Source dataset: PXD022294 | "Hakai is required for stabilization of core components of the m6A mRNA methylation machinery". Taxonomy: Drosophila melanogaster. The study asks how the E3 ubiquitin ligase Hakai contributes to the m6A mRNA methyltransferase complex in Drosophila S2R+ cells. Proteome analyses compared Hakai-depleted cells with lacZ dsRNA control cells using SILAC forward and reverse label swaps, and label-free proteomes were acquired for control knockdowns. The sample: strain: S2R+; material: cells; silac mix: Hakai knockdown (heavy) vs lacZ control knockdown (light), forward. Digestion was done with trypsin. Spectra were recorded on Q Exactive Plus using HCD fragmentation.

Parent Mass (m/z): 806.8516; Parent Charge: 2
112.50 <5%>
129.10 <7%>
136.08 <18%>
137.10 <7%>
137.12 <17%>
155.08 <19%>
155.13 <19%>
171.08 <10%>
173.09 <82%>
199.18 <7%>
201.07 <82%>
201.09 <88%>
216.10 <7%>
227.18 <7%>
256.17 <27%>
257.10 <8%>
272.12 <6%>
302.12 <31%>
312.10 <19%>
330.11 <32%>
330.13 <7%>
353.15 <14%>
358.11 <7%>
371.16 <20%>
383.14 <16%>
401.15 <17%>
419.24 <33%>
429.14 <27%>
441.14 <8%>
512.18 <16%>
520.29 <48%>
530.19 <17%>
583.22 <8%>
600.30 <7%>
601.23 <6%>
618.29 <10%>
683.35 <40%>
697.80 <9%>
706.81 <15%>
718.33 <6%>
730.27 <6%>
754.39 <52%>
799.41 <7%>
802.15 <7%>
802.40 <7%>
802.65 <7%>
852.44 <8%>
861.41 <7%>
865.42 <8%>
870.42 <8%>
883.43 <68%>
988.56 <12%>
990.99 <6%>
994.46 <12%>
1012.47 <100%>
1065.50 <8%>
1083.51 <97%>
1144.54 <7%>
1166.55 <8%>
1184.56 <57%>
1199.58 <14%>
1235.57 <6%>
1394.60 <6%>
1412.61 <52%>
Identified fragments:
155.13  y1 +K(+8)
256.17  y2 +T
419.24  y3 +Y
520.29  y4 +T
683.35  y5 +Y
754.39  y6 +A
883.43  y7 +E
1012.47  y8 +E
1083.51  y9 +A
1184.56  y10 +T
1412.61  y11 +C(nem)
706.81  y11²⁺
201.09  b2 +AE
429.14  b3 +C(nem)
530.19  b4 +T
601.23  b5 +A
730.27  b6 +E
137.12  y1-H2O
865.42  y7-H2O
994.46  y8-H2O
1065.50  y9-H2O
1166.55  y10-H2O
1394.60  y11-H2O
697.80  y11-H2O²⁺
512.18  b4-H2O
583.22  b5-H2O
173.09  a2
401.15  a3
302.12  internal-C(nem)T-CO
312.10  internal-C(nem)T-H2O
330.11  internal-C(nem)T
330.13  internal-AEE
358.11  internal-EC(nem)
136.08  Y immonium
Peptide matches:
  AEC(nem)TAEEAYTYTK(+8) | 0.99
Modified residues: N-ethylmaleimide on C3 and a heavy SILAC label on K13 | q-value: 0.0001 | Measured neutral mass: 1611.689 Da | Order not fixed by the main ion series: A1-E2